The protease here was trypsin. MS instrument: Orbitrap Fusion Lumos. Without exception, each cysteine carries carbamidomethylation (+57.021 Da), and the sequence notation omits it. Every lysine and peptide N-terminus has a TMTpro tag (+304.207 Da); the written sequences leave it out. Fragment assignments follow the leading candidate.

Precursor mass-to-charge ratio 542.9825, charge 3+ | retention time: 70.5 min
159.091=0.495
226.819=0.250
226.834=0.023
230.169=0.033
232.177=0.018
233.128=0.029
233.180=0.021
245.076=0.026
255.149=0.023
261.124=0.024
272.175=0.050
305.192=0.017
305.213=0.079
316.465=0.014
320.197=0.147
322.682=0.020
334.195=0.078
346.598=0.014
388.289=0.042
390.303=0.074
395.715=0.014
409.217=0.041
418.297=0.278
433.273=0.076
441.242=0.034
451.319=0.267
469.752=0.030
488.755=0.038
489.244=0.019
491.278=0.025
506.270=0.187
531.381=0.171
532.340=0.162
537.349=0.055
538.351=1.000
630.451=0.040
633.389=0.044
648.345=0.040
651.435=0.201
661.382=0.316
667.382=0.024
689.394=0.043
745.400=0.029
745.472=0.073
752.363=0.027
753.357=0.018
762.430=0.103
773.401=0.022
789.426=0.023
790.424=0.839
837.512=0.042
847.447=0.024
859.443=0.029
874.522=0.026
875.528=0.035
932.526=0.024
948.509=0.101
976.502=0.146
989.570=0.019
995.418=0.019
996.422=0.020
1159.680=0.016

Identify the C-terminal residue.
K, lysine.

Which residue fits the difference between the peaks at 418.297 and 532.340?
The difference is 114.043, which corresponds to asparagine (N), residue mass 114.043.

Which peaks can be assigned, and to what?
| m/z | ion |
|---|---|
| 451.32 | y1 |
| 538.35 | y2 |
| 651.44 | y3 |
| 837.51 | y4 |
| 418.30 | b1 |
| 532.34 | b2 |
| 661.38 | b3 |
| 790.42 | b4 |
| 976.50 | b5 |
| 773.40 | b4-NH3 |
| 390.30 | a1 |
| 633.39 | a3 |
| 762.43 | a4 |
| 948.51 | a5 |
| 159.09 | Imm-W |
| 305.21 | tag ion |

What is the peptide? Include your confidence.
LNEEWISK
Confidence: 0.99
Apparently also in the isolation window: ILVDENMPYAR (3+), giving y3 409.22, y4 506.27, b2 531.38, b3 630.45, b4 745.47, b5 874.52, y8 995.42